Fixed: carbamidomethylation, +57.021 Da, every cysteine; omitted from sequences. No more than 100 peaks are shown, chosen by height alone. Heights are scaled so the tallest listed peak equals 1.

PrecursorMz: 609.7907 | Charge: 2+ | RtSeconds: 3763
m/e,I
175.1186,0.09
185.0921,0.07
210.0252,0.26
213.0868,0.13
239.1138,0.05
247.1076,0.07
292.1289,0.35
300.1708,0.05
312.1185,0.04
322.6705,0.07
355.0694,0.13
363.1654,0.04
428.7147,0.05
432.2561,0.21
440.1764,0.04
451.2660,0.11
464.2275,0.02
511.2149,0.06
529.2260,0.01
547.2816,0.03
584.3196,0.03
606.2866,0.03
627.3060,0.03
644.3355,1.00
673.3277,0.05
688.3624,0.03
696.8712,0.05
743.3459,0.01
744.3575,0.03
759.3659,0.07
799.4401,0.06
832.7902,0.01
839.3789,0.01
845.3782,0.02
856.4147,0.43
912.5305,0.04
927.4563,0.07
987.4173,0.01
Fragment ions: [(175.12, "y1 +R"), (432.26, "y4 +SLG"), (547.28, "y5 +D"), (644.34, "y6 +P"), (322.67, "y6²⁺"), (759.37, "y7 +D"), (856.41, "y8 +P"), (428.71, "y8²⁺"), (927.46, "y9 +A"), (464.23, "y9²⁺"), (292.13, "b3 +SGF"), (363.17, "b4 +A"), (627.31, "y6-NH3"), (839.38, "y8-NH3"), (185.09, "internal-PD-CO"), (213.09, "internal-PD")]
Hits:
1) SGFAPDPDSLGR (99%)
Modifications: none
Chemical formula: C52H79N15O19
Theoretical neutral mass: 1217.5677 Da
Precursor mass error: -0.7 ppm
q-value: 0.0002
Observed mass: 1217.567 Da
Order not fixed by the main ion series: S1-F3, S9-G11

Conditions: The sample is from Salmo salar. Recorded for this sample: material: blood plasma. The peptides result from digestion with trypsin. Instrument = Q Exactive.